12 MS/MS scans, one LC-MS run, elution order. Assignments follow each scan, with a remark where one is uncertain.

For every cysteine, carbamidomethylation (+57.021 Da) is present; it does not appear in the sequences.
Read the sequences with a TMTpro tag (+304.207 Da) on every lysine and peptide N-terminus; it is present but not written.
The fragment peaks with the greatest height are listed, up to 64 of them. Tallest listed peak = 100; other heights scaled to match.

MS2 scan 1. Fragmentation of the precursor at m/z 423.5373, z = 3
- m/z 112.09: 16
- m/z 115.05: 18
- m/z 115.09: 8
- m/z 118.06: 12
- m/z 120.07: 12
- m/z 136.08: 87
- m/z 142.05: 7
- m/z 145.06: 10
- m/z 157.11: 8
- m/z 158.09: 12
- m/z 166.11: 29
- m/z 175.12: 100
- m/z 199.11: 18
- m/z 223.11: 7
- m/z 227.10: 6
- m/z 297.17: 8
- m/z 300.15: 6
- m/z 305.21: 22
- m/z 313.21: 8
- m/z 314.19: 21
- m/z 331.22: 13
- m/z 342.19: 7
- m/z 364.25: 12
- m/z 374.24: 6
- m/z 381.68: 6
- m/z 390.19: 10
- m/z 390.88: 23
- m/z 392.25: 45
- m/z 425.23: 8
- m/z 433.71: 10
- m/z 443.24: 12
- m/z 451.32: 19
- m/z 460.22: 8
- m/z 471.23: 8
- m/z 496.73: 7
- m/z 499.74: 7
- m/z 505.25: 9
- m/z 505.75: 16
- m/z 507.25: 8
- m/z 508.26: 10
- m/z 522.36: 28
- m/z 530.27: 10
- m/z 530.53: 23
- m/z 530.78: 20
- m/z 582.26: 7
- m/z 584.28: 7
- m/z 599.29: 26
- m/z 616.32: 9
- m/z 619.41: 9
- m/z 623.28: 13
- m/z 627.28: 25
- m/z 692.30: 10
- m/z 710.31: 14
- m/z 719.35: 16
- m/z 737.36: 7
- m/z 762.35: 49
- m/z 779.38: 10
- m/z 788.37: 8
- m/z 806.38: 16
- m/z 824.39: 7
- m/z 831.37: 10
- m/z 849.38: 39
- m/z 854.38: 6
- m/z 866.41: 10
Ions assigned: {"y1": 175.12, "y2": 331.22, "y2^2": 166.11, "b1": 392.25, "y1-H2O": 157.11, "y1-NH3": 158.09, "y2-H2O": 313.21, "y2-NH3": 314.19, "y3-NH3": 443.24, "y4-NH3": 530.27, "y5-H3PO4": 616.32, "y6-H3PO4": 779.38, "y6-H3PO4^2": 390.19, "a1": 364.25, "parent-H3PO4^3": 390.88, "imm(R-NH3)": 112.09, "imm(Y)": 136.08, "cleaved tag": 305.21}
Best hit: SYS[Phospho]SERR
Confidence: highly likely
Next best: SYSS[Phospho]ERR (less likely)
Chemical formula: C43[13C]7H83N14[15N]2O20P
Theoretical neutral mass: 1267.5883 Da
Backbone bonds with an ion: 3 of 6
Residues whose order the peaks leave open: Y2-E5

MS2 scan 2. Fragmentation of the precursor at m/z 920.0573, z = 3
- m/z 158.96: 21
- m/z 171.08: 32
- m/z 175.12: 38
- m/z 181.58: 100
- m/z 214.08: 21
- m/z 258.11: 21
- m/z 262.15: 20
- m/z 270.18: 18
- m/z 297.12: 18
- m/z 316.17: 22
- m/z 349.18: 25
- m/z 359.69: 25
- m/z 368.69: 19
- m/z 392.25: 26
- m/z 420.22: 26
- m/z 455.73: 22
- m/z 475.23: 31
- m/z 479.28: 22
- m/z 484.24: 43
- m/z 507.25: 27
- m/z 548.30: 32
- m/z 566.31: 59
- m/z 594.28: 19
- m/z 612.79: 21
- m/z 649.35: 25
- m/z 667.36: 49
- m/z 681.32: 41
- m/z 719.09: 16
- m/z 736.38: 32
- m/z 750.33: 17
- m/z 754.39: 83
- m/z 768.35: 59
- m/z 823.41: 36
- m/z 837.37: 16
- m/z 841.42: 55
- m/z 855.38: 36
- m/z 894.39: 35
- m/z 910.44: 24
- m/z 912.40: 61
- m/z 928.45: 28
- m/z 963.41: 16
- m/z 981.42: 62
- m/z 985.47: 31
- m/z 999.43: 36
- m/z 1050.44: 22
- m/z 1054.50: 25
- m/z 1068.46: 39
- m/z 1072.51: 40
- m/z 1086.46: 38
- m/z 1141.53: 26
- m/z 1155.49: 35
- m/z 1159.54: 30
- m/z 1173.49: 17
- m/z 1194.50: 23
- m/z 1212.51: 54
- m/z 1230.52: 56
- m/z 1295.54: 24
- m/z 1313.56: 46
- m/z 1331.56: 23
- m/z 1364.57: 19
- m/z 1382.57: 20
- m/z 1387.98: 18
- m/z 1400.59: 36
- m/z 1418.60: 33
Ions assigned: {"y1": 175.12, "y2": 262.15, "y3": 349.18, "y4": 420.22, "y5": 507.25, "y6": 594.28, "y7": 681.32, "y8": 768.35, "y9": 855.38, "y10": 912.40, "y11": 999.43, "y12": 1086.46, "y13": 1173.49, "y14": 1230.52, "y15": 1331.56, "b1": 392.25, "b2": 479.28, "b3": 566.31, "b4": 667.36, "b5": 754.39, "b6": 841.42, "b7": 928.45, "b8": 985.47, "b9": 1072.51, "b10": 1159.54, "y8-H2O": 750.33, "y9-H2O": 837.37, "y10-H2O": 894.39, "y11-H2O": 981.42, "y12-H2O": 1068.46, "y13-H2O": 1155.49, "y14-H2O": 1212.51, "y15-H2O": 1313.56, "y16-H3PO4": 1400.59, "b3-H2O": 548.30, "b4-H2O": 649.35, "b5-H2O": 736.38, "b6-H2O": 823.41, "b7-H2O": 910.44, "b9-H2O": 1054.50, "b10-H2O": 1141.53}
Best hit: SSSTSSSGSSTS[Phospho]TGSSSGSSSSSASSR
Confidence: about even
Next best: SSSTSSSGSST[Phospho]STGSSSGSSSSSASSR (less likely); SSSTSSSGSSTST[Phospho]GSSSGSSSSSASSR (less likely)

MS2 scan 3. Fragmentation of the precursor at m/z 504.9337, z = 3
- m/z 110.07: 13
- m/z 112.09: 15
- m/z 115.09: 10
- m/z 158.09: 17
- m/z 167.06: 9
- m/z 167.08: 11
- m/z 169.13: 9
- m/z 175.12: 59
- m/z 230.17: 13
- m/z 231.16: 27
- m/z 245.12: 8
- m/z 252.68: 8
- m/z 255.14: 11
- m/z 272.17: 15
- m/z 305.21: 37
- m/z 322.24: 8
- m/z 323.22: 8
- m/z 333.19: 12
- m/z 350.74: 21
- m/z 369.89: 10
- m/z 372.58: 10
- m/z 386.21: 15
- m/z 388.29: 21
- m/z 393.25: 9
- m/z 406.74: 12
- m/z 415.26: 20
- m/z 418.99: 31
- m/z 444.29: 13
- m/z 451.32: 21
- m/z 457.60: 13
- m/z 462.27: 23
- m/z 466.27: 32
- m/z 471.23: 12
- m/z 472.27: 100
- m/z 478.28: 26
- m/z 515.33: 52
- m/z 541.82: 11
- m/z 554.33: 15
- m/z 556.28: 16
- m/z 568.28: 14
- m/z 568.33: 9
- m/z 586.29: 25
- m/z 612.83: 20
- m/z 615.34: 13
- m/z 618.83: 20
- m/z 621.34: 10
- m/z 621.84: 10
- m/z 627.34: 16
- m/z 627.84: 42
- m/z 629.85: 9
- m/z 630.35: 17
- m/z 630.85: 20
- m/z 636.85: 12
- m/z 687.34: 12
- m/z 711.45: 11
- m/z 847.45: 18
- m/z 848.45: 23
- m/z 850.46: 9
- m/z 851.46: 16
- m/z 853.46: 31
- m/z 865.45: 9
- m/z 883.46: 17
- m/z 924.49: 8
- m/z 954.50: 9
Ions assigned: {"y1": 175.12, "y3": 333.19, "b1^2": 231.16, "b5^2": 415.26, "y1-NH3": 158.09, "y2-NH3": 245.12, "y6-H3PO4": 586.29, "y7-H3PO4": 687.34, "y9-H3PO4": 883.46, "y10-H3PO4": 954.50, "b2-NH3": 515.33, "b4-NH3": 711.45, "b8-H3PO4^2": 541.82, "parent-H3PO4^3": 472.27, "imm(R-NH3)": 112.09, "cleaved tag": 305.21}
Best hit: RAPVTPSS[Phospho]ASR
Confidence: more likely than not
Next best: RAPVTPS[Phospho]SASR (less likely); RAPVT[Phospho]PSSASR (less likely)

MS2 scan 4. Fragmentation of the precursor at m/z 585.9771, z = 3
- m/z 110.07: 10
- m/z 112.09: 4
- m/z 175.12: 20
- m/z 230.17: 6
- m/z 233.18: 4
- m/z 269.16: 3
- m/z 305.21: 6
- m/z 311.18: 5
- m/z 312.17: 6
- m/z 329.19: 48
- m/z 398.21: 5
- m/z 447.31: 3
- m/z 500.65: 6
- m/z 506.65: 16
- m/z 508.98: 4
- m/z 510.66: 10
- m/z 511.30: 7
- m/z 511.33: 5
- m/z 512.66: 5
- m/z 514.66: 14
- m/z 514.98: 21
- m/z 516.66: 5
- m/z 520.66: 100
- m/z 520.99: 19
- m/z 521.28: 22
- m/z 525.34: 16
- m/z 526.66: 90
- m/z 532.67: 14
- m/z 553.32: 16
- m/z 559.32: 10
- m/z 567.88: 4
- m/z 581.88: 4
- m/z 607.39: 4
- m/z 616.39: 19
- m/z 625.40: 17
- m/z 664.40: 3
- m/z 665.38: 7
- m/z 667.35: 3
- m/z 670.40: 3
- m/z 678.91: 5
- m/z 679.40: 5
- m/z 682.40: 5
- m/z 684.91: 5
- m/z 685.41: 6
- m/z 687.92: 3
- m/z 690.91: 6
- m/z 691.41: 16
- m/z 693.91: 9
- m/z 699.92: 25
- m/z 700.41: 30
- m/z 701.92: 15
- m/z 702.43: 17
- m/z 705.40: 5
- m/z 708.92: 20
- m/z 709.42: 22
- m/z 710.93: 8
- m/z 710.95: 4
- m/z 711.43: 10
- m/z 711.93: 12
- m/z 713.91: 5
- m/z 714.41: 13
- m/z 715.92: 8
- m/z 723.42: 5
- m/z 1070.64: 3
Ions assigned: {"y1": 175.12, "y3": 329.19, "b2^2": 447.31, "y3-H2O": 311.18, "y3-NH3": 312.17, "y4-H3PO4": 398.21, "y5-H3PO4": 511.30, "b4-H3PO4^2": 525.34, "b5-H3PO4^2": 581.88, "b6-H3PO4^2": 665.38, "b7-H3PO4^2": 713.91, "parent-H3PO4^3": 553.32, "imm(R-NH3)": 112.09, "cleaved tag": 305.21}
Best hit: KRSS[Phospho]LS[Phospho]PGR
Confidence: more likely than not
Next best: KRS[Phospho]SLS[Phospho]PGR (less likely)

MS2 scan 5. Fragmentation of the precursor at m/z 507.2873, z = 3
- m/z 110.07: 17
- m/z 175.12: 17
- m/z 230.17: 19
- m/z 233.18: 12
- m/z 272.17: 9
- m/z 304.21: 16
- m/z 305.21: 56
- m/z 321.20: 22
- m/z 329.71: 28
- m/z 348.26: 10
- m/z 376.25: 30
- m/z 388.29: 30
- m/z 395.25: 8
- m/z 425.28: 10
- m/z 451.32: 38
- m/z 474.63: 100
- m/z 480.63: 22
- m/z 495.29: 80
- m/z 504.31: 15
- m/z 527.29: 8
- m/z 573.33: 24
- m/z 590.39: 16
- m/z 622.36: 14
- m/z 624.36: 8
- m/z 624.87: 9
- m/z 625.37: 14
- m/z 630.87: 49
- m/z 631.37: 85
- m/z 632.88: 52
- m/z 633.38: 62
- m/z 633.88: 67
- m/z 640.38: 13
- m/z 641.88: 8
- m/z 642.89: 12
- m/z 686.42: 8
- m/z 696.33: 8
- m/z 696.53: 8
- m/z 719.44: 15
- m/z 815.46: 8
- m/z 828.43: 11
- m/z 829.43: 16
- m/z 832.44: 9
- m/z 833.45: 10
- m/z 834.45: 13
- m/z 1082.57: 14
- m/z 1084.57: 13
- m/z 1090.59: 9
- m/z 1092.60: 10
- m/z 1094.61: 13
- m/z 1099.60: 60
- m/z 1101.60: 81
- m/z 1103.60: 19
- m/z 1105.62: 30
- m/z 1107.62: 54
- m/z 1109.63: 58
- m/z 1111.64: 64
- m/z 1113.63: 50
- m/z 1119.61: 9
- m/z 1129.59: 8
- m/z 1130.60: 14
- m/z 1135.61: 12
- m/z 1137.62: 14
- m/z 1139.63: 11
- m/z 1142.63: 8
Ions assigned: {"y1": 451.32, "y2^2": 304.21, "y4^2": 425.28, "b1": 376.25, "b2": 504.31, "y2-NH3": 590.39, "y3-NH3": 719.44, "b3-H3PO4": 573.33, "b4-H3PO4": 686.42, "b5-H3PO4": 815.46, "a1": 348.26, "parent-H3PO4^3": 474.63, "cleaved tag": 305.21}
Best hit: AQS[Phospho]IERK
Confidence: almost certain
Next best: nothing close
Chemical formula: C50[13C]14H113N14[15N]4O21P
Theoretical neutral mass: 1518.8416 Da
Backbone bonds with an ion: 5 of 6
Residues whose order the peaks leave open: I4-E5

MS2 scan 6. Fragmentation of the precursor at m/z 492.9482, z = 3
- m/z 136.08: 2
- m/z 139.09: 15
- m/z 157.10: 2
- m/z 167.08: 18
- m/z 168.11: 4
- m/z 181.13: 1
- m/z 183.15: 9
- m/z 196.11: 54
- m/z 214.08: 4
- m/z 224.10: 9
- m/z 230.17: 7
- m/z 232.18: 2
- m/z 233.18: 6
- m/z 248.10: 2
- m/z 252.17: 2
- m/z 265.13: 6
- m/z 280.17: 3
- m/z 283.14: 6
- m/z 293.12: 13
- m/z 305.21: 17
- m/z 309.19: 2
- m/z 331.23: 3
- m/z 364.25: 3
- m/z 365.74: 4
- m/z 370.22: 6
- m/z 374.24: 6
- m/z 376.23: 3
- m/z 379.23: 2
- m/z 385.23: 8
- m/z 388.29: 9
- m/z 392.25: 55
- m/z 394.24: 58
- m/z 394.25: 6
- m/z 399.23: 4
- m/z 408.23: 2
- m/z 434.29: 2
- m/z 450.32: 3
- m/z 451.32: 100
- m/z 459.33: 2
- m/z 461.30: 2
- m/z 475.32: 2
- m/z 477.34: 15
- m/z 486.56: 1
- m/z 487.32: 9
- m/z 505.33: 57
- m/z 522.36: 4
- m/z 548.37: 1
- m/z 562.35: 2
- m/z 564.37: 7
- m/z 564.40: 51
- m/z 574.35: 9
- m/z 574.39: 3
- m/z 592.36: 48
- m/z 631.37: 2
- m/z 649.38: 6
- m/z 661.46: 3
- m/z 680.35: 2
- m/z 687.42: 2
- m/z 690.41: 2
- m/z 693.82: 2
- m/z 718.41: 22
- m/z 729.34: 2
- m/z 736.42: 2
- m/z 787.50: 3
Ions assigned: {"y1": 451.32, "y2": 564.40, "y3": 661.46, "y3^2": 331.23, "b1": 392.25, "b2": 505.33, "b3": 592.36, "b4": 649.38, "y1-NH3": 434.29, "y4-H3PO4^2": 365.74, "y5-H3PO4": 787.50, "y5-H3PO4^2": 394.25, "b2-H2O": 487.32, "b3-H2O": 574.35, "b4-H2O": 631.37, "b5-H3PO4": 718.41, "a1": 364.25, "a2": 477.34, "a3": 564.37, "cleaved tag": 305.21}
Best hit: SLSGS[Phospho]PLK
Confidence: almost certain
Next best: nothing close
Chemical formula: C50[13C]14H112N11[15N]4O21P
Theoretical neutral mass: 1475.8246 Da
Backbone bonds with an ion: 7 of 7
Residues whose order the peaks leave open: none

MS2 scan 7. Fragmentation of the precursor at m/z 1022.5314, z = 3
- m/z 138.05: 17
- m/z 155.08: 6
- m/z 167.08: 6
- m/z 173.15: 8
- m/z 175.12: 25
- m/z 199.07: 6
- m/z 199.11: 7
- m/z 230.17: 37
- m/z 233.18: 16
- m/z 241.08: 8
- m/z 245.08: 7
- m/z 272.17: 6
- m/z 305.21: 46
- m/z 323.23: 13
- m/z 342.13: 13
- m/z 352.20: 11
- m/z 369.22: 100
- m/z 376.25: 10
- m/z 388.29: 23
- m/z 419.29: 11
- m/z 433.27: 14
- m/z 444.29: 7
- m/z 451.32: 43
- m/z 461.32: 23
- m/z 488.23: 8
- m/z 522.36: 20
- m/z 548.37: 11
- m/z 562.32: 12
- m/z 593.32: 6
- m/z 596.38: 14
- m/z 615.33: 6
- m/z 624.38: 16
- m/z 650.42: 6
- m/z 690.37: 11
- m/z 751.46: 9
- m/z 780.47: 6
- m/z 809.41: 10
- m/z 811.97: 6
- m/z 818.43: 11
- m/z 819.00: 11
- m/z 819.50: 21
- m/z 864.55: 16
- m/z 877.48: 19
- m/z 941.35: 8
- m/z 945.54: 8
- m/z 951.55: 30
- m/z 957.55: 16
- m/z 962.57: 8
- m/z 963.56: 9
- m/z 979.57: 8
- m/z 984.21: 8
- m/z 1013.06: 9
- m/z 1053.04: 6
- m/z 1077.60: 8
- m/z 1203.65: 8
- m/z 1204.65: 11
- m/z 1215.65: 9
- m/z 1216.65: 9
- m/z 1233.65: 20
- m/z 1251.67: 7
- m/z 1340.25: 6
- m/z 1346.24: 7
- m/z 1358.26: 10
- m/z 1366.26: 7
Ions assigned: {"y1": 451.32, "y2": 522.36, "y3": 650.42, "y4": 751.46, "y5": 864.55, "y6": 979.57, "y9^2": 819.00, "b1": 461.32, "b2": 624.38, "b5^2": 488.23, "b5-H3PO4": 877.48, "b7-H3PO4": 1077.60, "a2": 596.38, "cleaved tag": 305.21, "y9^2 13C": 819.50}
Best hit: RYPSS[Phospho]ISSS[Phospho]PQKDLTQAK
Confidence: about even
Next best: RYPS[Phospho]SISSS[Phospho]PQKDLTQAK (less likely); RYPSS[Phospho]ISS[Phospho]SPQKDLTQAK (less likely); RYPS[Phospho]SISS[Phospho]SPQKDLTQAK (less likely)

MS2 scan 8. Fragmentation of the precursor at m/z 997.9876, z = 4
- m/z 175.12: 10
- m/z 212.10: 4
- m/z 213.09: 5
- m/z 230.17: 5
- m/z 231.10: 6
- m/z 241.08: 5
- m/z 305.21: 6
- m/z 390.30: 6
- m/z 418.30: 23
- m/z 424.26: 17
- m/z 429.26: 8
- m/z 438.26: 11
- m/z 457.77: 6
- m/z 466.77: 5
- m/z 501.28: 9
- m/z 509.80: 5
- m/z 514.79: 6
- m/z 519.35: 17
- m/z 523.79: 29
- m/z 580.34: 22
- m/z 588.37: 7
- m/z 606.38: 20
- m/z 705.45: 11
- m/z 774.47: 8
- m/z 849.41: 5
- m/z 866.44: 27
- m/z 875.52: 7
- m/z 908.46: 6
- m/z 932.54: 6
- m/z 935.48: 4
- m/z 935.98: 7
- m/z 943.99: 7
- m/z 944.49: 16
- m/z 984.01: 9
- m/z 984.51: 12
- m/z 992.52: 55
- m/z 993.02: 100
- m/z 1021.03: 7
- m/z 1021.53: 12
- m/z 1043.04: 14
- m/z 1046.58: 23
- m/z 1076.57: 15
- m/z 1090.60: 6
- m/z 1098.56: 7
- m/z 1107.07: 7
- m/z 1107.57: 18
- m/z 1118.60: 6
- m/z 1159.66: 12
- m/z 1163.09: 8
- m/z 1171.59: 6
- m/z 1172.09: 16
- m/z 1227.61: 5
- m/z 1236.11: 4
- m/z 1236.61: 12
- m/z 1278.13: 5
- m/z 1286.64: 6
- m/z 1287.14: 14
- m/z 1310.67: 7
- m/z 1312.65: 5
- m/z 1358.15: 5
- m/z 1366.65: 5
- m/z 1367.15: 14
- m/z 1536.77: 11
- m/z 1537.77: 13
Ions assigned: {"y1": 175.12, "y7": 866.44, "y9": 1076.57, "y11": 1310.67, "y13": 1536.77, "y16^2": 943.99, "y17^2": 992.52, "y18^2": 1043.04, "y19^2": 1107.07, "y20^2": 1171.59, "y21^2": 1236.11, "y22^2": 1286.64, "y23^2": 1366.65, "b1": 418.30, "b2": 519.35, "b3": 606.38, "b4": 705.45, "y7-NH3": 849.41, "y16-NH3^2": 935.48, "y17-NH3^2": 984.01, "y19-NH3^2": 1098.56, "y20-NH3^2": 1163.09, "y21-NH3^2": 1227.61, "y22-NH3^2": 1278.13, "y23-NH3^2": 1358.15, "b3-H2O": 588.37, "b5-H3PO4": 774.47, "b6-H3PO4": 875.52, "b7-H3PO4": 932.54, "b8-H3PO4": 1046.58, "b9-H3PO4": 1159.66, "a1": 390.30, "TE-H2O internal": 213.09, "TE internal": 231.10, "cleaved tag": 305.21, "y16-NH3^2 13C": 935.98, "y17-NH3^2 13C": 984.51, "y17^2 13C": 993.02, "y19^2 13C": 1107.57, "y20^2 13C": 1172.09, "y22^2 13C": 1287.14, "y23^2 13C": 1367.15, "y13 13C": 1537.77}
Best hit: ITSVS[Phospho]TGNLCTEEQTPPPRPEAYPIPTQTYTR
Confidence: more likely than not
Next best: ITSVST[Phospho]GNLCTEEQTPPPRPEAYPIPTQTYTR (less likely)

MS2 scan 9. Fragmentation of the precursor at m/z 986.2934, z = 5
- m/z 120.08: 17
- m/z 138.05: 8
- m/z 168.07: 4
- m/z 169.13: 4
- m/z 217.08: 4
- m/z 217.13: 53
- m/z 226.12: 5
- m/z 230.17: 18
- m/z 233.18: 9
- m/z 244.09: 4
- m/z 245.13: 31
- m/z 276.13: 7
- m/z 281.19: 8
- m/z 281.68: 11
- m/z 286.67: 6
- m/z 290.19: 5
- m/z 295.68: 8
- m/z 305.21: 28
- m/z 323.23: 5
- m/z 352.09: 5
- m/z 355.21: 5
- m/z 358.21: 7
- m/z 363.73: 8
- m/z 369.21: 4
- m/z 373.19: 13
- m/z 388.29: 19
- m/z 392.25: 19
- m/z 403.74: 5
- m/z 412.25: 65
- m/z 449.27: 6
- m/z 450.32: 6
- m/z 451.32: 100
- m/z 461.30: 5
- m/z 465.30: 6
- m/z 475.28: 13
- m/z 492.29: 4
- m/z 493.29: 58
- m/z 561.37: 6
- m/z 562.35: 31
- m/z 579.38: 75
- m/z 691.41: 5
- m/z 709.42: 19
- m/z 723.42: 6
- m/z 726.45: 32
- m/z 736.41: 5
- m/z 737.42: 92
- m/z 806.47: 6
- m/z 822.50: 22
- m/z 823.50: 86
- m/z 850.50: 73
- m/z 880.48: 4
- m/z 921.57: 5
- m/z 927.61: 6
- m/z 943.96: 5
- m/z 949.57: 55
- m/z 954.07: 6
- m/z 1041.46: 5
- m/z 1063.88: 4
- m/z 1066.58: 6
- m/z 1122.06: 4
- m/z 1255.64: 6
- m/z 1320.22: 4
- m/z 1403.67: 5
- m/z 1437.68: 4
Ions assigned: {"y1": 451.32, "y2": 579.38, "y2^2": 290.19, "y3": 726.45, "y3^2": 363.73, "y4": 823.50, "y4^2": 412.25, "y7": 1066.58, "b1": 392.25, "b2": 493.29, "b4": 737.42, "b5": 850.50, "b6": 949.57, "y2-H2O": 561.37, "y2-NH3^2": 281.68, "y3-NH3": 709.42, "y3-NH3^2": 355.21, "y4-NH3": 806.47, "y4-NH3^2": 403.74, "b2-H2O": 475.28, "b18-H3PO4^2": 1122.06, "a2": 465.30, "a3": 562.35, "a5": 822.50, "a6": 921.57, "DT internal": 217.08, "PF-CO internal": 217.13, "QD internal": 244.09, "PF internal": 245.13, "FQ internal": 276.13, "PSS[Phospho] internal": 352.09, "PFI internal": 358.21, "PFQ internal": 373.19, "imm(F)": 120.08, "cleaved tag": 305.21}
Best hit: STPFIVPSS[Phospho]PTEQEGRQDKPMDTSVLSEEGGEPFQK
Confidence: more likely than not
Next best: STPFIVPS[Phospho]SPTEQEGRQDKPMDTSVLSEEGGEPFQK (less likely); STPFIVPSSPT[Phospho]EQEGRQDKPMDTSVLSEEGGEPFQK (less likely)

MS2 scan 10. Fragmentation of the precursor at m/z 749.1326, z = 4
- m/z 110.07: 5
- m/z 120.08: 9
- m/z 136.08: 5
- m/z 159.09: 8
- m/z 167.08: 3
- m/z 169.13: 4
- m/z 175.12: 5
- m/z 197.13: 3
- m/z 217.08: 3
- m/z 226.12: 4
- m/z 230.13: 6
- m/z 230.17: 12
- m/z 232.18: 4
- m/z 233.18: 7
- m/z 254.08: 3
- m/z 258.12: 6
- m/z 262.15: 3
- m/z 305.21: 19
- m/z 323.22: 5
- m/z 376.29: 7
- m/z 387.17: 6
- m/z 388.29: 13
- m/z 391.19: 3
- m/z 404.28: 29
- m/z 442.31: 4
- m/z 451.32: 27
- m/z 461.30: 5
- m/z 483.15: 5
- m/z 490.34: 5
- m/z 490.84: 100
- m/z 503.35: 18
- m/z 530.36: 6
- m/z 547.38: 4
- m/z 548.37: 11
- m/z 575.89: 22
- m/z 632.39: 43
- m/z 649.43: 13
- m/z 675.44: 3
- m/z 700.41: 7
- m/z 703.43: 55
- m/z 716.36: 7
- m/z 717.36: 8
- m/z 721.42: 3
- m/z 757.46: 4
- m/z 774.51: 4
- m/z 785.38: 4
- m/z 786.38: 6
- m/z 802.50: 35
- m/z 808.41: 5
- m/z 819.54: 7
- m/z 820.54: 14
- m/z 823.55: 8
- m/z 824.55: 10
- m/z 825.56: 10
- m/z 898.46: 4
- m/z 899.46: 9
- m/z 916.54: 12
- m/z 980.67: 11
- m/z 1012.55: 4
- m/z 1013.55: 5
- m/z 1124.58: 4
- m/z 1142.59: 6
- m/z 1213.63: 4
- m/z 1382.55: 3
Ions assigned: {"y1": 451.32, "y2^2": 442.31, "y3": 980.67, "y3^2": 490.84, "y4^2": 547.38, "y5^2": 575.89, "y6^2": 649.43, "y8^2": 757.46, "b1": 404.28, "b2": 503.35, "b3": 632.39, "b4": 703.43, "b5": 802.50, "b6": 916.54, "a1": 376.29, "a4": 675.44, "a5": 774.51, "SE internal": 217.08, "PK internal": 530.36, "imm(F)": 120.08, "cleaved tag": 305.21}
Best hit: VVEAVNS[Phospho]DS[Phospho]DSEFGIPKK
Confidence: more likely than not
Next best: VVEAVNSDS[Phospho]DS[Phospho]EFGIPKK (less likely); VVEAVNS[Phospho]DSDS[Phospho]EFGIPKK (less likely)

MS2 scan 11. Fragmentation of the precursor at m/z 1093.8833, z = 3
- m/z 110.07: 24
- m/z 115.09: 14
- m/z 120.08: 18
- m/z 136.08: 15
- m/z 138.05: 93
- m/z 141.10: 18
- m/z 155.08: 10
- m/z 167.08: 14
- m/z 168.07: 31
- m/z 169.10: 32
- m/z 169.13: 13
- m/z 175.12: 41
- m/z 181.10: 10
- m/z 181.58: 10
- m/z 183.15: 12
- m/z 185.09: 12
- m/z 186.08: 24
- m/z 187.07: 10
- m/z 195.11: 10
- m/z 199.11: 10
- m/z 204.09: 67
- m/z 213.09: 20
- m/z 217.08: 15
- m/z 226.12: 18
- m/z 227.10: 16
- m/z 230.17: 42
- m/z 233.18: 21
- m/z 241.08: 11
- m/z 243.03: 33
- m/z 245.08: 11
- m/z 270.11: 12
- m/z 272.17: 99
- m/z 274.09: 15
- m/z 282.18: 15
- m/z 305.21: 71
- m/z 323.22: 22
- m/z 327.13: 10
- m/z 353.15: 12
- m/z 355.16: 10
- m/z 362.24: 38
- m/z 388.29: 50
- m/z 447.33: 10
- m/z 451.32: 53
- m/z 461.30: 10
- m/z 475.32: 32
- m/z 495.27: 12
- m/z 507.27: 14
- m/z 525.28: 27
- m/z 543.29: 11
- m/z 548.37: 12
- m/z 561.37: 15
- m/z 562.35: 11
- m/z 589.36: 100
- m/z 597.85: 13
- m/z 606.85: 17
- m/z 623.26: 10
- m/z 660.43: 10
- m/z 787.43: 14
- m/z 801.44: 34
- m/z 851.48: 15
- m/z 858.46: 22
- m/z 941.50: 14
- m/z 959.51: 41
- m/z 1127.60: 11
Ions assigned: {"y1": 175.12, "y2": 272.17, "y5": 623.26, "b1": 362.24, "b2": 475.32, "b3": 589.36, "b5": 801.44, "b6": 858.46, "b7": 959.51, "b9": 1127.60, "y5-H3PO4": 525.28, "y9-H3PO4^2": 606.85, "b7-H2O": 941.50, "a2": 447.33, "a3": 561.37, "PDG internal": 270.11, "PAL internal": 282.18, "NPD internal": 327.13, "imm(F)": 120.08, "cleaved tag": 305.21}
Best hit: GLNPDGTPALSTLGGFS[Phospho]PASKPSS[Phospho]PR
Confidence: about even
Next best: GLNPDGTPALS[Phospho]TLGGFSPASKPSS[Phospho]PR (less likely); GLNPDGTPALST[Phospho]LGGFSPASKPSS[Phospho]PR (less likely); GLNPDGTPALSTLGGFS[Phospho]PASKPS[Phospho]SPR (less likely)

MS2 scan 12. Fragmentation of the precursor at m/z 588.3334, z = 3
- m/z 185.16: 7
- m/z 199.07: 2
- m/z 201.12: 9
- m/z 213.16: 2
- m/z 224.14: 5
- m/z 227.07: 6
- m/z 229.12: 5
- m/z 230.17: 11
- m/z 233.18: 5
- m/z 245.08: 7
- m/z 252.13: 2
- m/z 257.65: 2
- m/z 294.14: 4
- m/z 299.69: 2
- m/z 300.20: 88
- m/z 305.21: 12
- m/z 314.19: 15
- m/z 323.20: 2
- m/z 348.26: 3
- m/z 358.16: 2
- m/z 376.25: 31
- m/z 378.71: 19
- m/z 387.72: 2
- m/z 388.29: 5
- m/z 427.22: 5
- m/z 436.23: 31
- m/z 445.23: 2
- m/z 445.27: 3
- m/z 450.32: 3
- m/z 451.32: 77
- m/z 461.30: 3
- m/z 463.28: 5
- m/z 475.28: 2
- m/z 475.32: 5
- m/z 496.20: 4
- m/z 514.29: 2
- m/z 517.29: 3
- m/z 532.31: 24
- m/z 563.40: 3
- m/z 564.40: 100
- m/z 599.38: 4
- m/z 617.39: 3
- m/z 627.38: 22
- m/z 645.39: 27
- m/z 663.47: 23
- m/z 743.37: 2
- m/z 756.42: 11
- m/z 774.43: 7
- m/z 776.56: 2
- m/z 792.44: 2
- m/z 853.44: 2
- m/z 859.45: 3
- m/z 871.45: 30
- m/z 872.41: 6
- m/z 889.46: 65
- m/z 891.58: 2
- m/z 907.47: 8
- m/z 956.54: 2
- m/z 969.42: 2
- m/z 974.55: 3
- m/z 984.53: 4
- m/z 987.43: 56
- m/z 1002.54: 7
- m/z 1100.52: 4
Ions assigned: {"y1": 451.32, "y2": 564.40, "y3": 663.47, "y4": 776.56, "y5": 891.58, "b1": 376.25, "b2": 463.28, "b4": 743.37, "b5": 872.41, "b6": 987.43, "b7": 1100.52, "b2-H2O": 445.27, "b3-H3PO4": 532.31, "b4-H3PO4": 645.39, "b5-H3PO4": 774.43, "b6-H3PO4": 889.46, "b6-H2O": 969.42, "b7-H3PO4": 1002.54, "a1": 348.26, "LV-CO internal": 185.16, "DL-CO internal": 201.12, "LV internal": 213.16, "ED-H2O internal": 227.07, "DL internal": 229.12, "ED internal": 245.08, "LED internal": 358.16, "cleaved tag": 305.21}
Best hit: ASS[Phospho]LEDLVLK
Confidence: almost certain
Next best: nothing close
Chemical formula: C63[13C]14H134N13[15N]4O26P
Theoretical neutral mass: 1761.9775 Da
Backbone bonds with an ion: 8 of 9
Residues whose order the peaks leave open: S3-L4

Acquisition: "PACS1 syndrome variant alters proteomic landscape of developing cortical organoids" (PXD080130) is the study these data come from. The material is from Homo sapiens. The sample: material: cortical organoids. Protein cleavage by trypsin. How were the spectra acquired? On Orbitrap Fusion Lumos, using HCD.